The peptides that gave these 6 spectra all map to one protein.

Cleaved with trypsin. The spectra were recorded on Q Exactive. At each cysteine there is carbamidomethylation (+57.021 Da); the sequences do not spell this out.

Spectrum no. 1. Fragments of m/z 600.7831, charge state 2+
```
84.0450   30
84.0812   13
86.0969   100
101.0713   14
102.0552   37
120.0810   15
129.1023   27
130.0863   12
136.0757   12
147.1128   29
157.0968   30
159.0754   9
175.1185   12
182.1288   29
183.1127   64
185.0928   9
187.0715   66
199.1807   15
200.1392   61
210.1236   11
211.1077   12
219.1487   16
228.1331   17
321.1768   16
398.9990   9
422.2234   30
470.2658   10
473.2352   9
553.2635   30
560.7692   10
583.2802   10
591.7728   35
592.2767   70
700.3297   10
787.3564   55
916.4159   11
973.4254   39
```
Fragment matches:
- 147.1128: y1 +K
- 321.1768: y3 +SS
- 422.2234: y4 +T
- 553.2635: y5 +M
- 700.3297: y6 +F
- 787.3564: y7 +S
- 916.4159: y8 +E
- 973.4254: y9 +G
- 228.1331: b2 +QV
- 129.1023: y1-H2O
- 130.0863: y1-NH3
- 210.1236: b2-H2O
- 211.1077: b2-NH3
- 101.0713: a1
- 200.1392: a2
- 591.7728: prec-H2O^2+
- 592.2767: prec-NH3^2+
- 157.0968: int. VG
- 159.0754: int. GE-CO
- 187.0715: int. GE
- 84.0450: immonium E-H2O
- 84.0812: immonium K-NH3
- 102.0552: immonium E
- 120.0810: immonium F
Leading candidate: QVGESFMTSSK 99%

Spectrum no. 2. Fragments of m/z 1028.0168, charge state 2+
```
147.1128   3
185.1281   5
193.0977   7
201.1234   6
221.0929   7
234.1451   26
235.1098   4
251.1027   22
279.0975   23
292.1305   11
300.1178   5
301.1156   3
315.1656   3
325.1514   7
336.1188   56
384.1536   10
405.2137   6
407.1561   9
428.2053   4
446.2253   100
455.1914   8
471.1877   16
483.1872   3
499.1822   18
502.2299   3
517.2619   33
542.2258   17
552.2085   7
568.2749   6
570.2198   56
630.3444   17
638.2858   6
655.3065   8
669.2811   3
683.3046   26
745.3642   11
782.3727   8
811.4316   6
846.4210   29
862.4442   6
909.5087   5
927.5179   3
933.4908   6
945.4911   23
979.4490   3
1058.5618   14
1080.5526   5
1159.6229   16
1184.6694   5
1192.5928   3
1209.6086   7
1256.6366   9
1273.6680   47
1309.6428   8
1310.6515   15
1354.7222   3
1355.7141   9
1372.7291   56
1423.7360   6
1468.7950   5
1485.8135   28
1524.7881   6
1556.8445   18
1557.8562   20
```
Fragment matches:
- 147.1128: y1 +K
- 234.1451: y2 +S
- 446.2253: y4 +PD
- 517.2619: y5 +A
- 630.3444: y6 +L
- 745.3642: y7 +D
- 846.4210: y8 +T
- 945.4911: y9 +V
- 1058.5618: y10 +L
- 1159.6229: y11 +T
- 1273.6680: y12 +N
- 1372.7291: y13 +V
- 1485.8135: y14 +I
- 1556.8445: y15 +A
- 279.0975: b2 +DY
- 336.1188: b3 +G
- 499.1822: b4 +Y
- 570.2198: b5 +A
- 683.3046: b6 +I
- 782.3727: b7 +V
- 1209.6086: b11
- 1310.6515: b12 +T
- 1256.6366: y12-NH3
- 1354.7222: y13-H2O
- 1355.7141: y13-NH3
- 1468.7950: y14-NH3
- 552.2085: b5-H2O
- 979.4490: b9-H2O
- 1192.5928: b11-NH3
- 251.1027: a2
- 471.1877: a4
- 542.2258: a5
- 655.3065: a6
- 185.1281: int. AI
- 193.0977: int. YG-CO
- 201.1234: int. VT
- 221.0929: int. YG
- 235.1098: int. YA
- 292.1305: int. GYA
- 300.1178: int. PDS
- 315.1656: int. VNT
- 384.1536: int. YGY
- 405.2137: int. GYAI
- 455.1914: int. YGYA
- 1557.8562: y15 iso1
Leading candidate: DYGYAIVNTLVTDLAPDSK 99%

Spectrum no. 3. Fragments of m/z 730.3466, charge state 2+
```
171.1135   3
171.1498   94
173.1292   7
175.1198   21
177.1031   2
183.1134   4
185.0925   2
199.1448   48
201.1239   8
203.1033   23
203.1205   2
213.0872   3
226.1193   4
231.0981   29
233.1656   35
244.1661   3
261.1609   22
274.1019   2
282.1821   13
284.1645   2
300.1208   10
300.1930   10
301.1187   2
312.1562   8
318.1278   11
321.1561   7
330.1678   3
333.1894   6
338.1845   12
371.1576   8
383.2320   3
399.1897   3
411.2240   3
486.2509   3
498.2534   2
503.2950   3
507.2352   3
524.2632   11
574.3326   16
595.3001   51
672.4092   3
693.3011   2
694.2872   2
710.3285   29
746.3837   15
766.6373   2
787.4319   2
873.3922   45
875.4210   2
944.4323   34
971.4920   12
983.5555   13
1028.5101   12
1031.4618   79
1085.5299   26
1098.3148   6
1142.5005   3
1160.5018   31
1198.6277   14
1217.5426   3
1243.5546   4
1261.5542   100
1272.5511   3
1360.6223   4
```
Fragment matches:
- 175.1198: y1 +R
- 338.1845: y2 +Y
- 524.2632: y3 +W
- 595.3001: y4 +A
- 710.3285: y5 +D
- 873.3922: y6 +Y
- 944.4323: y7 +A
- 1031.4618: y8 +S
- 1160.5018: y9 +E
- 1261.5542: y10 +T
- 1360.6223: y11 +V
- 199.1448: b2 +VV
- 300.1930: b3 +T
- 321.1561: y2-NH3
- 507.2352: y3-NH3
- 693.3011: y5-NH3
- 1142.5005: y9-H2O
- 282.1821: b3-H2O
- 411.2240: b4-H2O
- 498.2534: b5-H2O
- 171.1498: a2
- 173.1292: int. VT-CO
- 183.1134: int. VT-H2O
- 201.1239: int. VT
- 203.1033: int. TE-CO
- 213.0872: int. TE-H2O
- 231.0981: int. TE
- 312.1562: int. VTE-H2O
- 330.1678: int. VTE
Leading candidate: VVTESAYDAWYR 99%

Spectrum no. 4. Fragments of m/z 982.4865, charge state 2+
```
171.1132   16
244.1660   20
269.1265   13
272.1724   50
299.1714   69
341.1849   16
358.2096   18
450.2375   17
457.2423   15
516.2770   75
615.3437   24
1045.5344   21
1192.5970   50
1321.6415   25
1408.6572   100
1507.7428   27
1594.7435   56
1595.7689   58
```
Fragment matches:
- 244.1660: y2 +PK
- 358.2096: y3 +N
- 516.2770: y5 +GT
- 615.3437: y6 +V
- 1045.5344: y10
- 1192.5970: y11 +F
- 1321.6415: y12 +E
- 1408.6572: y13 +S
- 1507.7428: y14 +V
- 1594.7435: y15 +S
- 171.1132: b2 +GL
- 299.1714: b3 +Q
- 457.2423: b5 +AS
- 341.1849: y3-NH3
Leading candidate: GLQASVSEFSEDVVGTNPK 99%

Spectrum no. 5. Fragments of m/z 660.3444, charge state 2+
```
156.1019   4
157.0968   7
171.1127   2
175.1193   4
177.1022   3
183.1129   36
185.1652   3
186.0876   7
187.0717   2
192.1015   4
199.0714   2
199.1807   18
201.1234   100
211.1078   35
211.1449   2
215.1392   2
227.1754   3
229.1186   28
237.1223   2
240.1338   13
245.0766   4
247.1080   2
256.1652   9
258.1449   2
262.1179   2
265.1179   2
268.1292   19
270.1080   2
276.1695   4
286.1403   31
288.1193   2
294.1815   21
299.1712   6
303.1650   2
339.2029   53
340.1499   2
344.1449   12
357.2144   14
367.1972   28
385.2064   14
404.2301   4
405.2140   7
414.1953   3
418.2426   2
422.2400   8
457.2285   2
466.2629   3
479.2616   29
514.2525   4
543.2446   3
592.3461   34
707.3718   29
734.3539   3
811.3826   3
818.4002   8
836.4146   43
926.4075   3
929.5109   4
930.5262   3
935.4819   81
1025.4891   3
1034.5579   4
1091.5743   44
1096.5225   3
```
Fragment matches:
- 294.1815: y2 +FK
- 422.2400: y3 +Q
- 479.2616: y4 +G
- 592.3461: y5 +L
- 707.3718: y6 +D
- 836.4146: y7 +E
- 935.4819: y8 +V
- 1034.5579: y9 +V
- 1091.5743: y10 +G
- 229.1186: b2 +EV
- 286.1403: b3 +G
- 385.2064: b4 +V
- 276.1695: y2-H2O
- 404.2301: y3-H2O
- 405.2140: y3-NH3
- 818.4002: y7-H2O
- 211.1078: b2-H2O
- 268.1292: b3-H2O
- 367.1972: b4-H2O
- 466.2629: b5-H2O
- 201.1234: a2
- 258.1449: a3
- 357.2144: a4
- 157.0968: int. VG
- 171.1127: int. LG
- 186.0876: int. GQ
- 245.0766: int. ED
- 256.1652: int. VGV
- 299.1712: int. LGQ
- 344.1449: int. VED
- 414.1953: int. DLGQ
- 457.2285: int. VEDL
Leading candidate: EVGVVEDLGQFK 99%

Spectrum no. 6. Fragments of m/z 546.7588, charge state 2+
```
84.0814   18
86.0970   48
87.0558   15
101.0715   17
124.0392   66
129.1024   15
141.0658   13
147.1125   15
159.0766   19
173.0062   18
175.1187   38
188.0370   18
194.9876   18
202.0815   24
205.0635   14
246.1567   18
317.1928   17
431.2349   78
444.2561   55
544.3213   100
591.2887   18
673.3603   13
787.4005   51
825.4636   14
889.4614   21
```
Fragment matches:
- 175.1187: y1 +R
- 246.1567: y2 +A
- 317.1928: y3 +A
- 431.2349: y4 +N
- 544.3213: y5 +I
- 673.3603: y6 +E
- 787.4005: y7 +N
- 159.0766: b2 +AS
- 141.0658: b2-H2O
- 86.0970: immonium L/I
- 87.0558: immonium N
Leading candidate: ASM[Oxidation]NEINAAR 99%

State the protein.
Band 7 domain-containing protein (THAPSDRAFT_40630, B8C1Y2, Thalassiosira pseudonana).

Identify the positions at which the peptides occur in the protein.
EVGVVEDLGQFK (23-34), VVTESAYDAWYR (86-97), DYGYAIVNTLVTDLAPDSK (146-164), ASMNEINAAR (167-176), GLQASVSEFSEDVVGTNPK (221-239), QVGESFMTSSK (277-287).

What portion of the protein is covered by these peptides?
In residues: 83 of 293, or 28%.